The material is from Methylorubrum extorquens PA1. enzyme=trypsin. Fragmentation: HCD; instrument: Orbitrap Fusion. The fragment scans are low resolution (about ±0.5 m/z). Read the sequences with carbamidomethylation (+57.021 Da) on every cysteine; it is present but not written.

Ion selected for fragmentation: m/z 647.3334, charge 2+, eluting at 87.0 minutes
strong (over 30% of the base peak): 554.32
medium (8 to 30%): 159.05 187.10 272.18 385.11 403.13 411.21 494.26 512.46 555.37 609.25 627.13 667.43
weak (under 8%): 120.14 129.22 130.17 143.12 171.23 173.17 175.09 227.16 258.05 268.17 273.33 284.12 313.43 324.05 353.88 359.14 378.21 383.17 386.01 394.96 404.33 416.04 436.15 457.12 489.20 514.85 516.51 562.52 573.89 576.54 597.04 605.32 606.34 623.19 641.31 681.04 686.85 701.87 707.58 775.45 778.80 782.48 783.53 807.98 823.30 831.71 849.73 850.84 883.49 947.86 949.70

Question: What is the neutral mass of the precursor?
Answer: Multiplying (m/z − 1.00728) by 2 gives a neutral mass of 1292.652 Da.

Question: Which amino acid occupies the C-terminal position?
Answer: The residue is arginine (R).

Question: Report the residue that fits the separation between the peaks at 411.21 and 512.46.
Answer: The spacing comes out at 101.25. That corresponds to threonine (T), residue mass 101.05.

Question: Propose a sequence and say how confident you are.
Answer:
#1 [Gln->pyro-Glu]-QIWTDIPGQPR (confidence 0.99)

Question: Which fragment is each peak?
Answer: 159.05 immonium W, 175.09 y1, 272.18 y2, 411.21 b3, 494.26 b4-H2O, 512.46 b4, 554.32 y5, 555.37 y5 isotope, 609.25 b5-H2O, 667.43 y6, 782.48 y7, 783.53 y7 isotope, 883.49 y8

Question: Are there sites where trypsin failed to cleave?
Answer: It has none.

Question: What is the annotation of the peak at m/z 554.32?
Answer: m/z 554.32 is identified as y5, representing the last 5 residues (PGQPR), charge 1+.

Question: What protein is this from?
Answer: MxaK protein (KEC54_23230, A0AAX3WD37), residues 195 to 205 (other genes whose proteins hold it: 1).

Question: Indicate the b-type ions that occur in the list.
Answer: b3 and b4.